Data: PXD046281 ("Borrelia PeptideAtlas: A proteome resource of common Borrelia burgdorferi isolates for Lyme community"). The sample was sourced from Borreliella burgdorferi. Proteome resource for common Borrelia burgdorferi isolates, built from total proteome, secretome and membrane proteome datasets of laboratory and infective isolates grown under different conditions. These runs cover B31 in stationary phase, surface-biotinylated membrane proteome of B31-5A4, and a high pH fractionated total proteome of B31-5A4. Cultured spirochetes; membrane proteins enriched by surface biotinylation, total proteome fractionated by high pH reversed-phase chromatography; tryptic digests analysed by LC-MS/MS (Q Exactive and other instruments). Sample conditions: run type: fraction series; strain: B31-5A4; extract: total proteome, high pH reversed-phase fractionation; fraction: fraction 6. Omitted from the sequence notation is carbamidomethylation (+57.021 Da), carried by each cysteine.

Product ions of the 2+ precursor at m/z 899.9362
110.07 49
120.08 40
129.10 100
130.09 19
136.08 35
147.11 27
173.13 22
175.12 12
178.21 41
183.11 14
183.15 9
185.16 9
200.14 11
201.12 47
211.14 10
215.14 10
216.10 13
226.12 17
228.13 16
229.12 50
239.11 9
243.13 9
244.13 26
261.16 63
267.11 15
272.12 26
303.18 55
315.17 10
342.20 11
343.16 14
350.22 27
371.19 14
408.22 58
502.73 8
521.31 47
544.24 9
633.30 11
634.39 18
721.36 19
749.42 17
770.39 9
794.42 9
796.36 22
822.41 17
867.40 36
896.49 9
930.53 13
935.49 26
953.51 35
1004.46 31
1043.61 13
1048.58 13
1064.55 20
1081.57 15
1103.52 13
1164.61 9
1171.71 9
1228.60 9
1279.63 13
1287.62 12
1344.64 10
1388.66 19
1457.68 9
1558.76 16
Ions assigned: y1 +K (147.11), y2 +N (261.16), y3 +F (408.22), y4 +L (521.31), y5 +I (634.39), y6 +D (749.42), y7 +F (896.49), y8 +G (953.51), y9 +Q (1081.57), y10 +M[+15.9949] (1228.60), y12 +ND (1457.68), b2 +ID (229.12), b3 +L (342.20), y1-18 (129.10), y1-17 (130.09), y2-17 (244.13), y8-18 (935.49), y9-17 (1064.55), y10-64 (1164.61), y11-64 (1279.63), a2 (201.12), DLN internal (343.16), F immonium (120.08)
Matches:
  IDLNDM[+15.9949]QGFDILFNK (0.99)
Molecular formula: C80H123N19O26S | Theoretical neutral mass: 1797.8607 Da | Backbone bonds with an ion: 12 of 14